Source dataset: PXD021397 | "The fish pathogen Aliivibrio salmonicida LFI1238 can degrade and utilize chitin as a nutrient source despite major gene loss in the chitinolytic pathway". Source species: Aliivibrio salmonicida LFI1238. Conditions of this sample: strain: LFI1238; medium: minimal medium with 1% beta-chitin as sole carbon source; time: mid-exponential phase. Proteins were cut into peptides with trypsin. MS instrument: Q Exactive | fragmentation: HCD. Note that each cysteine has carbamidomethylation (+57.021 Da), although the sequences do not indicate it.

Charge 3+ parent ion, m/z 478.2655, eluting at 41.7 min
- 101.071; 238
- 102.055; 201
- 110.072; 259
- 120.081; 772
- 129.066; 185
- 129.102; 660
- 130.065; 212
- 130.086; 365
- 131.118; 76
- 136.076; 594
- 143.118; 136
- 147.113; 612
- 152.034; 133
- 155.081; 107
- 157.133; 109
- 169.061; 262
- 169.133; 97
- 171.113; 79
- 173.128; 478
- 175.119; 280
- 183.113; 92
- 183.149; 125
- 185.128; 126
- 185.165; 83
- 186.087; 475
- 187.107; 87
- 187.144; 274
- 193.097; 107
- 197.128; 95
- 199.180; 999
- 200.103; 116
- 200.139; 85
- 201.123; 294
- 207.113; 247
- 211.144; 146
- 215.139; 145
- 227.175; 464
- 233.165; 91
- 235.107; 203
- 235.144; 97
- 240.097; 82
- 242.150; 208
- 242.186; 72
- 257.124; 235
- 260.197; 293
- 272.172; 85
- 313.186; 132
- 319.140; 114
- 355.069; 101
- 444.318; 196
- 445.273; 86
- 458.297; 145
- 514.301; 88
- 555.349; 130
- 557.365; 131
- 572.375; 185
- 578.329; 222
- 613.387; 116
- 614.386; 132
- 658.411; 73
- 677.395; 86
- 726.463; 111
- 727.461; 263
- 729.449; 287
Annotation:
147.113 y1
260.197 y2
187.144 y3(2+)
444.318 y4
572.375 y5
186.087 b2
257.124 b3
129.102 y1-18
130.086 y1-17
242.186 y2-18
555.349 y5-17
169.061 b2-17
240.097 b3-17
313.186 internal LQA
101.071 imm(Q)
136.076 imm(Y)
Call: GQAYVDNLQALIK (high, 99%)
Modified residues: none | Chemical formula: C64H105N17O20 | Precursor mass error: +1.7 ppm | Explained intensity: 35% | Bonds covered: 7 of 12 | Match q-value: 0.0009 | Organism: Aliivibrio salmonicida | Observed mass: 1431.775 Da